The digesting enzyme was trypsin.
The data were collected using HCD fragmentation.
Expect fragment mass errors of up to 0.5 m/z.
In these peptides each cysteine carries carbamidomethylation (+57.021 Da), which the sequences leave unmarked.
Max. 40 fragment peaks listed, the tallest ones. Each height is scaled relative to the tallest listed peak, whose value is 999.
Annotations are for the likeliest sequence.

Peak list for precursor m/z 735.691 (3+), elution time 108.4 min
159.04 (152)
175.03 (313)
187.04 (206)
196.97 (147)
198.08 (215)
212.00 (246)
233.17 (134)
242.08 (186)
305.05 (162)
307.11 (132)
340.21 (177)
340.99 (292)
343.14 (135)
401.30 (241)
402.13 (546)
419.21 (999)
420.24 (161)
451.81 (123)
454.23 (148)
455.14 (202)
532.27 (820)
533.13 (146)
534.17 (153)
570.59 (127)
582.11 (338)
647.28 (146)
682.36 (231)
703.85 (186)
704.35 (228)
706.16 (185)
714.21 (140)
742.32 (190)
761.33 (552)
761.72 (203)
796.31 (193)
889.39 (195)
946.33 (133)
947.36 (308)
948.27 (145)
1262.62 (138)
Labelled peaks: [(175.03, "y1"), (419.21, "y3"), (532.27, "y4"), (647.28, "y5"), (704.35, "y6"), (761.33, "y7"), (889.39, "y8"), (946.33, "y9"), (1262.62, "y13"), (212.00, "b2"), (340.99, "b3"), (454.23, "b4"), (582.11, "b5"), (796.31, "b7"), (305.05, "y2-17"), (402.13, "y3-17"), (742.32, "b15-18(2+)"), (420.24, "y3 isotope"), (533.13, "y4 isotope")]
Candidate sequences:
#1 NPELQVDFGTGTGQGGDIPFR - 99%
Modified residues: none
Formula: C96H145N27O33
Matched intensity: 61%
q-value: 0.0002
Neutral mass: 2204.051 Da